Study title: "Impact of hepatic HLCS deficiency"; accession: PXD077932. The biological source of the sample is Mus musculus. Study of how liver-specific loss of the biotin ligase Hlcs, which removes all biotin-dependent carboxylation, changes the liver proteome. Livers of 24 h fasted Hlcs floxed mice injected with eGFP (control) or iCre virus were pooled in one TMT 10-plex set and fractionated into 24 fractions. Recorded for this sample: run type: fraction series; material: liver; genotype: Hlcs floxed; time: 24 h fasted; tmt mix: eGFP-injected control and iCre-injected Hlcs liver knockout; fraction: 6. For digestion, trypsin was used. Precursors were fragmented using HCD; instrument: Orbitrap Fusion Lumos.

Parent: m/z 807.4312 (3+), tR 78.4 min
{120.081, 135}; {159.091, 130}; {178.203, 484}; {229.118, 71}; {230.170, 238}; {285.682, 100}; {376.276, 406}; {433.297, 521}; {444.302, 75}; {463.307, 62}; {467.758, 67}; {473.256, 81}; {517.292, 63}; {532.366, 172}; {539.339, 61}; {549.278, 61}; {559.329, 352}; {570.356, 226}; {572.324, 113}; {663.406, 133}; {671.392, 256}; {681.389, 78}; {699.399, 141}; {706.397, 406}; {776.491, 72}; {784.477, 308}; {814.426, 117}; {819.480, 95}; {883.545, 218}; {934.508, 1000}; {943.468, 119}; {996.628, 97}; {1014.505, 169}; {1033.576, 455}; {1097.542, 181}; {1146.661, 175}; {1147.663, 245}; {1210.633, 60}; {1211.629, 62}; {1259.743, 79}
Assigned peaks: 376.276 -> y(1) +K(+229.16) | 433.297 -> y(2) +G | 570.356 -> y(3) +H | 285.682 -> y(3) 2+ | 699.399 -> y(4) +E | 814.426 -> y(5) +D | 943.468 -> y(6) +E | 1014.505 -> y(7) +A | 444.302 -> b(2) +(+229.16)-TL | 559.329 -> b(3) +D | 706.397 -> b(4) +F | 819.480 -> b(5) +I | 934.508 -> b(6) +D | 1033.576 -> b(7) +V | 1146.661 -> b(8) +L | 1259.743 -> b(9) +L | 681.389 -> y(4)-H2O | 1097.542 -> y(8)-CH4SO | 1210.633 -> y(9)-CH4SO | 229.118 -> int(LD) | 120.081 -> Imm-F | 230.170 -> whole tag | 1147.663 -> b(8) iso1 | 1211.629 -> y(9)-CH4SO iso1
Hits:
#1 (+229.16)-TLDFIDVLLM(+15.99)AEDEHGK(+229.16), 99%
Theoretical neutral mass: 2419.2711 Da | Precursor mass error: +0.3 ppm | Explained intensity: 70% | Bonds covered: 15 of 16 | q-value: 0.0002 | From protein: Cytochrome P450 CYP4F13 (Cyp4f13, Q99N19) | Position in protein: 294-310 | Protein's organism: Mus musculus | Precursor neutral mass: 2419.272 Da | Order taken from the database: T1-L2